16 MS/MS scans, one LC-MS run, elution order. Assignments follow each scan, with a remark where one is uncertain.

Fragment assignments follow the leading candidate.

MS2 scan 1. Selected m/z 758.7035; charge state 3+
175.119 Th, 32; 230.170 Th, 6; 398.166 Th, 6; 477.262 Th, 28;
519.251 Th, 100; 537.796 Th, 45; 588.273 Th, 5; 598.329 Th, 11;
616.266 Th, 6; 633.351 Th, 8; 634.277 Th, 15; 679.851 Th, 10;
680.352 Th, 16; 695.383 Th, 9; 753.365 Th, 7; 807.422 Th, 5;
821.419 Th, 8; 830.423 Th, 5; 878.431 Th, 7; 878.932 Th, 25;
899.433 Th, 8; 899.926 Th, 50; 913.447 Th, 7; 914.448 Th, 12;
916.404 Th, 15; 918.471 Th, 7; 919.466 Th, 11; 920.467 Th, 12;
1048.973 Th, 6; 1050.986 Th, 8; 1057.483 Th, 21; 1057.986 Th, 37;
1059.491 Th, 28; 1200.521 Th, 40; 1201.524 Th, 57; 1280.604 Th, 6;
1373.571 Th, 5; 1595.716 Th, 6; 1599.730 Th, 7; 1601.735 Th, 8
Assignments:
ion	m/z
y1	175.119
y4	519.251
y5	634.277
y8	916.404
y11	1200.521
y17++	899.433
b2	477.262
b4	633.351
b8++	537.796
b11++	679.851
b15++	878.431
y5-H2O	616.266
int PGQD	398.166
b11++ M+1	680.352
y11 M+1	1201.524
Proposed peptides:
1. (+304.21)-GDVGIRGDP(+15.99)GNPGQDSQER | tentative, 40%
Precursor neutral mass: 2273.089 Da

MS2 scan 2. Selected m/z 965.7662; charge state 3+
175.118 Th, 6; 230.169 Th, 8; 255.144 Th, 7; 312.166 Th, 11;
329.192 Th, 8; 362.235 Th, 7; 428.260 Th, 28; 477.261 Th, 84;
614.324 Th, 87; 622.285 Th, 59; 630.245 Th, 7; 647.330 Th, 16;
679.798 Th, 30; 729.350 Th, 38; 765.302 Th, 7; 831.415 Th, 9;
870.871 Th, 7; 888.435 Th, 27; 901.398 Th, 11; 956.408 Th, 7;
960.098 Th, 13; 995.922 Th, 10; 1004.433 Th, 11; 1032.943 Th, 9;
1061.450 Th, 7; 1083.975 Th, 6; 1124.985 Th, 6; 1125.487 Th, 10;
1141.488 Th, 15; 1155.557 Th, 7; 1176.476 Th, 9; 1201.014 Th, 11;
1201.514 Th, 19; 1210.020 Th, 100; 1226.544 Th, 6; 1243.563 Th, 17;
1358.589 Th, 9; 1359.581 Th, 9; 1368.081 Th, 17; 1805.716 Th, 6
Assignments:
ion	m/z
y1	175.118
y3	329.192
y4	428.260
y6	614.324
y7	729.350
y9	901.398
y12	1243.563
y12++	622.285
y13	1358.589
y13++	679.798
y17++	870.871
y20++	1004.433
y21++	1032.943
y23++	1124.985
y25++	1210.020
b1	362.235
b2	477.261
b4	647.330
b6	831.415
b7	888.435
b10	1155.557
b20++	1083.975
b21++	1141.488
y2-NH3	255.144
y3-NH3	312.166
y12-NH3	1226.544
y20-NH3++	995.922
y25-H2O++	1201.014
y25-NH3++	1201.514
precursor-NH3+++	960.098
y23++ M+1	1125.487
y13 M+1	1359.581
Proposed peptides:
1. (+304.21)-GDP(+15.99)GPSGPP(+15.99)GPP(+15.99)GDDGERGDDGEVGPR | fair, 65%
Precursor neutral mass: 2894.277 Da

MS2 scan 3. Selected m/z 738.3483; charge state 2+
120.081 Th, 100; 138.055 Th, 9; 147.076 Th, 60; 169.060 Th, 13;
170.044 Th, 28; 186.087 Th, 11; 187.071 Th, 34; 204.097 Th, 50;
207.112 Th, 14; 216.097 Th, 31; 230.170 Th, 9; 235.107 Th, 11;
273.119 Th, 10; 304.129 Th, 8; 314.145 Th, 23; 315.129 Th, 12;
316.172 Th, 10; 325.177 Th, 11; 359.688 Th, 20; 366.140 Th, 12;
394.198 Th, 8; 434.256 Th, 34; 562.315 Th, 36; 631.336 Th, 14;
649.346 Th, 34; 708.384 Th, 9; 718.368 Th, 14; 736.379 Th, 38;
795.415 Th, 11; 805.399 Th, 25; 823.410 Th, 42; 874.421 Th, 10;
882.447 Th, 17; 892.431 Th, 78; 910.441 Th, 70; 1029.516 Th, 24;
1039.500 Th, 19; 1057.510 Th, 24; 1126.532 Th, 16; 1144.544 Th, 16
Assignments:
ion	m/z
y1	147.076
y2	204.097
b1	434.256
b2	562.315
b3	649.346
b4	736.379
b5	823.410
b6	910.441
b7	1057.510
b8	1144.544
y2-H2O	186.087
y2-NH3	187.071
y3-H2O	314.145
y3-NH3	315.129
b3-H2O	631.336
b4-H2O	718.368
b5-H2O	805.399
b6-H2O	892.431
b7-H2O	1039.500
b8-H2O	1126.532
a4	708.384
a5	795.415
a6	882.447
a7	1029.516
int SF-CO	207.112
int QS	216.097
int SF	235.107
int SQG	273.119
Imm-F	120.081
Proposed peptides:
1. (+304.21)-EQSSSSFSQGQ | firm, 99%
Mods: a TMTpro tag on the N-terminus; Elemental formula: C54[13C]7H95N15[15N]2O25; Matched intensity: 86%; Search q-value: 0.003; Precursor neutral mass: 1474.682 Da; Residues the ladder does not order: none

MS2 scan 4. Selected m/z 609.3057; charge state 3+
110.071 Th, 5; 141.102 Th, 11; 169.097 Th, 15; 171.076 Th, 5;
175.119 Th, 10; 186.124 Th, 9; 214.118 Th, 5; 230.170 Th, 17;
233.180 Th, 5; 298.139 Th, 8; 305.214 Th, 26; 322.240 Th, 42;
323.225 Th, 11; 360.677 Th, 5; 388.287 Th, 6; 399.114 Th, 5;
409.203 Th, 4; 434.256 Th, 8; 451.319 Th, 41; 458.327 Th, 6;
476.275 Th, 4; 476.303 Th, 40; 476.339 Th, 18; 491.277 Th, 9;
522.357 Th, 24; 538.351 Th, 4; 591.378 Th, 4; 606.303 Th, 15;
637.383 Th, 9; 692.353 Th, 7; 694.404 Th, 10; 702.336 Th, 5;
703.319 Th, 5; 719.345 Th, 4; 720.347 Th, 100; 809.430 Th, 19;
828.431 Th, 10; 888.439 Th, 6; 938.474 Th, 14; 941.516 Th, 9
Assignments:
ion	m/z
y1	451.319
y2	522.357
y3	637.383
y4	694.404
y5	809.430
y6	938.474
b1	434.256
b2	491.277
b3	606.303
b4	720.347
b6	888.439
b4-H2O	702.336
b4-NH3	703.319
a4	692.353
int PA-CO	141.102
int PA	169.097
int PAE	298.139
intact tag	305.214
Proposed peptides:
1. (+304.21)-EGN(+0.98)NPAEN(+0.98)GDAK(+304.21) | firm, 98%
Mods: a TMTpro tag on the N-terminus, deamidation on N3, deamidation on N8 and a TMTpro tag on K12; Elemental formula: C63[13C]14H122N16[15N]4O30; Matched intensity: 60%; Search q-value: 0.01; Precursor neutral mass: 1824.895 Da; Residues the ladder does not order: P5-A6

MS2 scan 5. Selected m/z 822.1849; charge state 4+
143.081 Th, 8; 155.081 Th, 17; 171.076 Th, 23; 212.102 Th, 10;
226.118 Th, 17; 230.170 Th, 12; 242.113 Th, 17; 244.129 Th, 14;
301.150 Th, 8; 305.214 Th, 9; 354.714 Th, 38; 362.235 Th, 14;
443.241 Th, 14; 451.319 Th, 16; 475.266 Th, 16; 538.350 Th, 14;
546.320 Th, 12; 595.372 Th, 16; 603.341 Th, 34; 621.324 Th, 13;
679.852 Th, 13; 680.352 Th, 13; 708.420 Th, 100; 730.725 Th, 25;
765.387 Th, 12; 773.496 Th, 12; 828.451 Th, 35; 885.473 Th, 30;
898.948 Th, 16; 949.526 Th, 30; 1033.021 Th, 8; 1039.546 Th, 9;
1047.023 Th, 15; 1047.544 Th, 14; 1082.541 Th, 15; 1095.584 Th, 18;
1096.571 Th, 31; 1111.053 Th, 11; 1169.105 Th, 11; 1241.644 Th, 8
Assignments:
ion	m/z
y1	451.319
y2	538.350
y3	595.372
y4	708.420
y4++	354.714
y7	949.526
y7++	475.266
y17++	1095.584
y17+++	730.725
b1	362.235
b3	546.320
b4	603.341
b6	828.451
b7	885.473
b9	1039.546
b10	1096.571
b20++	1169.105
int P(+15.99)G-CO	143.081
int GP	155.081
int P(+15.99)G	171.076
int GPG	212.102
int PQ	226.118
int PSG	242.113
intact tag	305.214
Proposed peptides:
1. (+304.21)-GPSGPQGPGGPP(+15.99)GPK(+304.21)GNSGEP(+15.99)GAP(+15.99)GSK(+304.21) | speculative, 35%
Precursor neutral mass: 3284.710 Da

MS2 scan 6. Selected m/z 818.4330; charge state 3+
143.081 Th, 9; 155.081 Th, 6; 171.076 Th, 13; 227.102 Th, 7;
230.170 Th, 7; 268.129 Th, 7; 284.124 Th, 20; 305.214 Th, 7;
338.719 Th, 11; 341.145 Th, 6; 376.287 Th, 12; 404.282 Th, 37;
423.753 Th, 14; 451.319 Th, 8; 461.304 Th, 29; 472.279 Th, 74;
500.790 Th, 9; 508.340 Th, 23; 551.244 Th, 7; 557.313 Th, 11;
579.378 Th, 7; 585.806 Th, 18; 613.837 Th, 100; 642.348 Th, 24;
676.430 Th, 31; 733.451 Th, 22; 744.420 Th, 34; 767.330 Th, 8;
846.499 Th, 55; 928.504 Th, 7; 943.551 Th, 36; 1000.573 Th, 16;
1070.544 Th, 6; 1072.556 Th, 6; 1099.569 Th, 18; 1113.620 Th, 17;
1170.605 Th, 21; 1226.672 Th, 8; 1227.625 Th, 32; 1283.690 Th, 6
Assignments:
ion	m/z
y1	451.319
y2	508.340
y3	579.378
y4	676.430
y4++	338.719
y5	733.451
y6	846.499
y6++	423.753
y7	943.551
y7++	472.279
y8	1000.573
y8++	500.790
y9	1113.620
y9++	557.313
y10	1226.672
y10++	613.837
y11	1283.690
y11++	642.348
b1	404.282
b2	461.304
b5	744.420
b7	928.504
b9	1099.569
b10	1170.605
b11	1227.625
a1	376.287
int GP(+15.99)-CO	143.081
int GP	155.081
int GP(+15.99)	171.076
int P(+15.99)P(+15.99)	227.102
int P(+15.99)GP	268.129
int GP(+15.99)P(+15.99)	284.124
int GP(+15.99)P(+15.99)G	341.145
int P(+15.99)P(+15.99)GPP(+15.99)G	551.244
intact tag	305.214
Proposed peptides:
1. (+304.21)-VGP(+15.99)P(+15.99)GPSGNAGP(+15.99)P(+15.99)GPP(+15.99)GPAGK(+304.21) | fair, 70%
Precursor neutral mass: 2452.277 Da

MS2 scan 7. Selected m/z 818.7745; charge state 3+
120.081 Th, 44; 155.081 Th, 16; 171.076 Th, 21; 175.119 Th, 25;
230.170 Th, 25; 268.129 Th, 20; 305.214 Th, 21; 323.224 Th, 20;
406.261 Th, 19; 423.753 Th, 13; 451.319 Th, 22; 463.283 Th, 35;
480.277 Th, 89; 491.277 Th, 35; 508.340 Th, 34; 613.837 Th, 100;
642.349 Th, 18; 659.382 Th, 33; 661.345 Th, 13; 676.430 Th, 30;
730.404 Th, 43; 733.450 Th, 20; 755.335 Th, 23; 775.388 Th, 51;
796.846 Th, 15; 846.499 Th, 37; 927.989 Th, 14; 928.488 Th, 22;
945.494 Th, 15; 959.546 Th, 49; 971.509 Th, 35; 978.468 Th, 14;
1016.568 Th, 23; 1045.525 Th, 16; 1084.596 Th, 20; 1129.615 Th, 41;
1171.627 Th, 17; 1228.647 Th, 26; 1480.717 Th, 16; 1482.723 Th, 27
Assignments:
ion	m/z
y1	451.319
y2	508.340
y4	676.430
y5	733.450
y6	846.499
y6++	423.753
y7	959.546
y7++	480.277
y8	1016.568
y9	1129.615
y10++	613.837
y11++	642.349
b1	406.261
b2	463.283
b5	730.404
b8	971.509
b9	1084.596
b10	1171.627
b11	1228.647
int GP	155.081
int P(+15.99)G	171.076
int GPP(+15.99)	268.129
intact tag	305.214
Proposed peptides:
1. (+304.21)-TGPP(+15.99)GPSGISGPP(+15.99)GP(+15.99)P(+15.99)GPAGK(+304.21) | fair, 70%
Precursor neutral mass: 2453.302 Da

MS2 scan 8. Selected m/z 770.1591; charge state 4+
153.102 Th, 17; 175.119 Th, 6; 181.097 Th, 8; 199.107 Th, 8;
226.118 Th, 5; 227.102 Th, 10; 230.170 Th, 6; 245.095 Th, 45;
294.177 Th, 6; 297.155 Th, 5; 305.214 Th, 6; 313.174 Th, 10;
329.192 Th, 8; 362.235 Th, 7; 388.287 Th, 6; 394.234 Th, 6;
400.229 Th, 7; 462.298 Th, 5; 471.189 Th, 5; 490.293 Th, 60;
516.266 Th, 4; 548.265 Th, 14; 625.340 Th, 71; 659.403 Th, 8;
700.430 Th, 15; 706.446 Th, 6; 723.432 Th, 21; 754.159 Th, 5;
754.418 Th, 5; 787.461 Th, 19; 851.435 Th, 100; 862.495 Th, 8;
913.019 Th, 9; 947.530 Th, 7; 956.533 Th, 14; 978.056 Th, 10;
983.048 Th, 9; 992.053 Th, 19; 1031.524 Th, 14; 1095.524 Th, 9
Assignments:
ion	m/z
y1	175.119
y3	329.192
y4	400.229
y6	625.340
y6++	313.174
y8	851.435
y10	1095.524
y10++	548.265
b1	362.235
b2	490.293
b4	700.430
b5	787.461
b10++	862.495
b11++	913.019
b12++	956.533
b13++	992.053
y10-CH4SO	1031.524
y10-CH4SO++	516.266
b12-H2O++	947.530
b13-H2O++	983.048
a2	462.298
precursor-CH4SO++++	754.159
int PE-CO	199.107
int QP	226.118
int PE	227.102
int PM(+15.99)	245.095
int PQA	297.155
int PM(+15.99)PE	471.189
intact tag	305.214
Proposed peptides:
1. (+304.21)-GQPLSP(+15.99)EK(+304.21)YVTSAPM(+15.99)PEPQAPGR | speculative, 30%
2. (+304.21)-GQPLSP(+15.99)EK(+304.21)YVTSAP(+15.99)MPEPQAPGR | speculative, 10%
Too few site-determining ions to place the modification firmly.
Precursor neutral mass: 3076.607 Da

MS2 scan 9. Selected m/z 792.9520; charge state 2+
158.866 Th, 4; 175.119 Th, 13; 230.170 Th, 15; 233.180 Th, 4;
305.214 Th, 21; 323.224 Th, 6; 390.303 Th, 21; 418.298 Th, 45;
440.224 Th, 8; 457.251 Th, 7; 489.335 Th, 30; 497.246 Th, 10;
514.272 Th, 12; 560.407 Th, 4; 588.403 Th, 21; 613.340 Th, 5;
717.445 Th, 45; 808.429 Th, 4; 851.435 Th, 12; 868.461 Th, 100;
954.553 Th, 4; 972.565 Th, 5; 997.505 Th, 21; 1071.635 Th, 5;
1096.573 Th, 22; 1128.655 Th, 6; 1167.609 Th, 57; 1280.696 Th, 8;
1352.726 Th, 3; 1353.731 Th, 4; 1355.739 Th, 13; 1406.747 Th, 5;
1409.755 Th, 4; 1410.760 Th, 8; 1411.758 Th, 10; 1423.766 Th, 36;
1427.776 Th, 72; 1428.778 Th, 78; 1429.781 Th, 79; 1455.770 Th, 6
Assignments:
ion	m/z
y1	175.119
y4	457.251
y5	514.272
y6	613.340
y9	868.461
y10	997.505
y11	1096.573
y12	1167.609
b1	418.298
b2	489.335
b3	588.403
b4	717.445
b7	972.565
b8	1071.635
b9	1128.655
y4-NH3	440.224
y5-NH3	497.246
y9-NH3	851.435
b7-H2O	954.553
a1	390.303
a3	560.407
intact tag	305.214
Proposed peptides:
1. (+304.21)-IAVQ(+0.98)PGTVGPQGR | firm, 99%
Mods: a TMTpro tag on the N-terminus and deamidation on Q4; Elemental formula: C63[13C]7H118N18[15N]2O21; Matched intensity: 57%; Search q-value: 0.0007; Precursor neutral mass: 1583.889 Da; Residues the ladder does not order: P5-T7, P10-G12

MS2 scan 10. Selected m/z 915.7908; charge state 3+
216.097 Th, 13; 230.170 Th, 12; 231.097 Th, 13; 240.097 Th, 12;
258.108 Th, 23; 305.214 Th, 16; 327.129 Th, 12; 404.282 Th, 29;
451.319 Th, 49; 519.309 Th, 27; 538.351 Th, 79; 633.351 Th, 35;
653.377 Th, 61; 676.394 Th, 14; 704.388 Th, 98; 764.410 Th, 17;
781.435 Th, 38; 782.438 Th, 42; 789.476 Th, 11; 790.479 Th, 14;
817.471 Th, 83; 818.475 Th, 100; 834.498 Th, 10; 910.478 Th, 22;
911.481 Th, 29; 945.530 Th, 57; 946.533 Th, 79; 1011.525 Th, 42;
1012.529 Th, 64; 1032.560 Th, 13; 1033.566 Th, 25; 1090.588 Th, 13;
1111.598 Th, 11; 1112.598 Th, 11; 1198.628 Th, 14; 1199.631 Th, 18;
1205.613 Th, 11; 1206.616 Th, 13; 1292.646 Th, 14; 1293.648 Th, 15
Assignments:
ion	m/z
y1	451.319
y2	538.351
y3	653.377
y4	781.435
y5	910.478
y6	1011.525
b1	404.282
b2	519.309
b3	633.351
b4	704.388
b5	817.471
b6	945.530
b7	1032.560
y4-NH3	764.410
a4	676.394
a5	789.476
int QS	216.097
int TE	231.097
int QE-H2O	240.097
int QE	258.108
intact tag	305.214
Proposed peptides:
1. (+304.21)-VDNALQSGN(+0.98)SQESVTEQDSK(+304.21) | tentative, 55%
2. (+304.21)-VDNALQSGNSQ(+0.98)ESVTEQDSK(+304.21) | speculative, 35%
Too few site-determining ions to place the modification firmly.
Precursor neutral mass: 2744.351 Da

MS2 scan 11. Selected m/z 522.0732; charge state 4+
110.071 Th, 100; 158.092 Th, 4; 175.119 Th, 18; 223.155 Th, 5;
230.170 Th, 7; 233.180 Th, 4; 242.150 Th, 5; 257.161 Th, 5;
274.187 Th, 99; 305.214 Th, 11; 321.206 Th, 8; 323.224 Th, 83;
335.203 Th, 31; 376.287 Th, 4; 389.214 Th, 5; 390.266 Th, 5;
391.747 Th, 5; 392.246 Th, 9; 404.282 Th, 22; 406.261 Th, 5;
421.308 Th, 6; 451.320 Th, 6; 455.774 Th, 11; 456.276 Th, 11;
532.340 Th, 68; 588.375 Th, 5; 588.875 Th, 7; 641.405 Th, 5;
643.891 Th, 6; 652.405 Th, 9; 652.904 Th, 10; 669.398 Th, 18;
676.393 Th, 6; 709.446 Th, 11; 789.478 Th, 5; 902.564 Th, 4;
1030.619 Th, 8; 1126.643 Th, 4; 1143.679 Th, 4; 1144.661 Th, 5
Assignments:
ion	m/z
y1	175.119
y2	274.187
y3	389.214
y7++	588.375
y8++	652.405
b1	404.282
b2	532.340
b3	669.398
b3++	335.203
b4++	391.747
b5++	455.774
y1-NH3	158.092
y2-NH3	257.161
y8-NH3++	643.891
a1	376.287
a3	641.405
int IQ	242.150
int QK(+304.21)N(+0.98)	676.393
int LQK(+304.21)N(+0.98)	789.478
Imm-H	110.071
intact tag	305.214
b5++ M+1	456.276
y7++ M+1	588.875
y8++ M+1	652.904
Proposed peptides:
1. (+304.21)-VQHIQLLQK(+304.21)N(+0.98)VR | firm, 99%
Mods: a TMTpro tag on the N-terminus, a TMTpro tag on K9 and deamidation on N10; Elemental formula: C81[13C]14H163N23[15N]4O24; Matched intensity: 73%; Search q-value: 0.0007; Precursor neutral mass: 2084.264 Da; Residues the ladder does not order: L6-K9

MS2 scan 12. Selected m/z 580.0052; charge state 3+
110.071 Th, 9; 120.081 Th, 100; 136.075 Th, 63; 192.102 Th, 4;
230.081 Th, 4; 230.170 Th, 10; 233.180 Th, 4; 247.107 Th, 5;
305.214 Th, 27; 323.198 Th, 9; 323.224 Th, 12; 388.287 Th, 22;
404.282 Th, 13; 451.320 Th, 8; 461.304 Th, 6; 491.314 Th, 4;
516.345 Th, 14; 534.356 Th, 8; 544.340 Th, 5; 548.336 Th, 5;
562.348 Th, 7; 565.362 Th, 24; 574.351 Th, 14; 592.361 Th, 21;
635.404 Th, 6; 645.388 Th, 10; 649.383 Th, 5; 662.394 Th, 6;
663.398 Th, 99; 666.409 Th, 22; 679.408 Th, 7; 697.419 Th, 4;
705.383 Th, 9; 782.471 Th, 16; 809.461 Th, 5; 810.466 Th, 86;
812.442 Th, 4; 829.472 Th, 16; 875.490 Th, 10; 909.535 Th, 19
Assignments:
ion	m/z
y2	565.362
y3	666.409
y4	829.472
b1	404.282
b2	491.314
b3	592.361
b4	663.398
b5	810.466
b6	909.535
y2-NH3	548.336
y3-NH3	649.383
y4-NH3	812.442
b3-H2O	574.351
b4-H2O	645.388
a4	635.404
a5	782.471
int TK(+304.21)-H2O	516.345
int TK(+304.21)	534.356
int YTK(+304.21)-H2O	679.408
int YTK(+304.21)	697.419
Imm-F	120.081
Imm-Y	136.075
intact tag	305.214
Proposed peptides:
1. (+304.21)-VSTAFVYTK(+304.21)N | firm, 99%
Mods: a TMTpro tag on the N-terminus and a TMTpro tag on K9; Elemental formula: C68[13C]14H130N14[15N]4O22; Matched intensity: 81%; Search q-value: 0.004; Precursor neutral mass: 1736.994 Da; Residues the ladder does not order: K9-N10

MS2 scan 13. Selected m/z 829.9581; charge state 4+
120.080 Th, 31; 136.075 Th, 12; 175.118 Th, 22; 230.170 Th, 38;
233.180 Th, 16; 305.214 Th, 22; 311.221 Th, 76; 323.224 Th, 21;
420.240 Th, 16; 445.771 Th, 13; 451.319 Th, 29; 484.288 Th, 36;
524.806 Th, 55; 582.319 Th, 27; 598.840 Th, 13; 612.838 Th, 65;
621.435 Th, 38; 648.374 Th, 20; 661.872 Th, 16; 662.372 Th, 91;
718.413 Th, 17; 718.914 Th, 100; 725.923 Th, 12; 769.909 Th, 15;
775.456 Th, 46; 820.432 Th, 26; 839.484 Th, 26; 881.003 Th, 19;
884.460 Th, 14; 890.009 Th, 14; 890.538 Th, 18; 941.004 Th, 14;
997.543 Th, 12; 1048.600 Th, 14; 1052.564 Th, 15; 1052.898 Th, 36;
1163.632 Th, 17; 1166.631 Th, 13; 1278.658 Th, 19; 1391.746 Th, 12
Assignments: -
Proposed peptides: unidentified
Precursor neutral mass: 3315.803 Da

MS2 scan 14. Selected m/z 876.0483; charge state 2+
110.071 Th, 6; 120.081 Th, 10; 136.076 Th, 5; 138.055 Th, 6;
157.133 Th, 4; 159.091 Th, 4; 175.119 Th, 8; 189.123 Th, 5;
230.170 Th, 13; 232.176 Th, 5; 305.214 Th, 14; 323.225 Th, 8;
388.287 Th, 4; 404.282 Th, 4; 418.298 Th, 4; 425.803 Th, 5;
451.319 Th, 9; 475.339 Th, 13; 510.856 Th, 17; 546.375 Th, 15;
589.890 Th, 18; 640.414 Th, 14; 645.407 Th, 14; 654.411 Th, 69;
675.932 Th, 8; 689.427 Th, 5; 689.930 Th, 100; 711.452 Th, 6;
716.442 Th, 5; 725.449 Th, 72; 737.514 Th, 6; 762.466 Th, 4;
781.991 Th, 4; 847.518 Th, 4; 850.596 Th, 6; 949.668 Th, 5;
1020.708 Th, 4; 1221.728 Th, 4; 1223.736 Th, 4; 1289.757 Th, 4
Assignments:
ion	m/z
y2	189.123
b1	737.514
b2	850.596
b3	949.668
b4	1020.708
b6++	589.890
b7++	654.411
b8++	689.930
b9++	725.449
b10++	781.991
b7-H2O++	645.407
b9-H2O++	716.442
intact tag	305.214
Proposed peptides:
1. (+304.21)-K(+304.21)LVAASQ(+0.98)AALGL | firm, 99%
Mods: a TMTpro tag on the N-terminus, a TMTpro tag on K1 and deamidation on Q7; Elemental formula: C67[13C]14H141N15[15N]4O22; Matched intensity: 63%; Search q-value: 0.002; Precursor neutral mass: 1750.082 Da; Residues the ladder does not order: A5-S6, G11-L12

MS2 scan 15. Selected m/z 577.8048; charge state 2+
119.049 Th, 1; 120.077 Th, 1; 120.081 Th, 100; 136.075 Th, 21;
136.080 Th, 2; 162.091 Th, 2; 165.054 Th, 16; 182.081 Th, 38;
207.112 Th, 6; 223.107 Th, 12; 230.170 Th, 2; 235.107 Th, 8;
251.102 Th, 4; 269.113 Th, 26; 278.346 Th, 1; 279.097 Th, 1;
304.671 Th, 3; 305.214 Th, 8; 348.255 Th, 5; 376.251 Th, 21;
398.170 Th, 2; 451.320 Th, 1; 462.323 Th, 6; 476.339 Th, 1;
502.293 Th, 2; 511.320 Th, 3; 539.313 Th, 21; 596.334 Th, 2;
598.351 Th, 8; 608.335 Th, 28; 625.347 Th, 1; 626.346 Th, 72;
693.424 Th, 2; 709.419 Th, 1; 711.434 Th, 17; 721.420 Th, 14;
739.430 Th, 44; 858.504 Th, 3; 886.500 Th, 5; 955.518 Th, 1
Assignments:
ion	m/z
y1	182.081
y2	269.113
b1	376.251
b2	539.313
b3	626.346
b4	739.430
b5	886.500
y2-H2O	251.102
y3-H2O	398.170
b3-H2O	608.335
b4-H2O	721.420
b6-H2O	955.518
a1	348.255
a2	511.320
a3	598.351
a4	711.434
a5	858.504
int FS-CO	207.112
int FS	235.107
Imm-F	120.081
Imm-Y	136.075
intact tag	305.214
Proposed peptides:
1. (+304.21)-AYSLFSY | firm, 99%
Mods: a TMTpro tag on the N-terminus; Elemental formula: C50[13C]7H80N8[15N]2O15; Matched intensity: 89%; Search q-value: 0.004; Precursor neutral mass: 1153.595 Da; Residues the ladder does not order: none

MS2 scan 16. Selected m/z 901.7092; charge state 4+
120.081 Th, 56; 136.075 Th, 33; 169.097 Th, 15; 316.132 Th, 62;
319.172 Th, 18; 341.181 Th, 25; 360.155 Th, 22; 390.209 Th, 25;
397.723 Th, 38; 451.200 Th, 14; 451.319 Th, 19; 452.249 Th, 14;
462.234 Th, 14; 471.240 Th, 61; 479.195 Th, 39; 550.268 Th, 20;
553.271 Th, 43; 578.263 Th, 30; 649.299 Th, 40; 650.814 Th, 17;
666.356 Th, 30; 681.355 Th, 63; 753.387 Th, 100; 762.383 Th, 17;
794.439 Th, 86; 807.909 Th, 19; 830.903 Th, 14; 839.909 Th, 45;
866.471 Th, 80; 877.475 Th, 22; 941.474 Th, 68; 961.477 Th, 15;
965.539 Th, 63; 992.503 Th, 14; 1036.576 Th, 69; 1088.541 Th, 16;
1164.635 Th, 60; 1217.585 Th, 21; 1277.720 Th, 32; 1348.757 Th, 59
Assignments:
ion	m/z
y3	319.172
y4	390.209
y5	553.271
y6	666.356
y7	753.387
y8	866.471
y9	965.539
y10	1036.576
y11	1164.635
y12	1277.720
y13	1348.757
b5	941.474
b6	1088.541
b7	1217.585
int PA	169.097
int PAM(+15.99)	316.132
int TFNV	462.234
int PAM(+15.99)Y	479.195
int PAM(+15.99)YV	578.263
int PAM(+15.99)YVA	649.299
Imm-F	120.081
Imm-Y	136.075
Proposed peptides:
1. (+304.21)-M(+31.99)TQIMFETFNVPAM(+15.99)YVAIQAVLSLYASGR | tentative, 45%
2. (+304.21)-MTQIM(+31.99)FETFNVPAM(+15.99)YVAIQAVLSLYASGR | speculative, 20%
3. (+304.21)-M(+31.99)TQIMFETFNVP(+15.99)AMYVAIQAVLSLYASGR | speculative, 20%
Too few site-determining ions to place the modification firmly.
Precursor neutral mass: 3602.808 Da

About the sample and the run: The sample is from Homo sapiens. The protease here was trypsin. The fragmentation method was HCD, and the measurements were made on Orbitrap Exploris 480.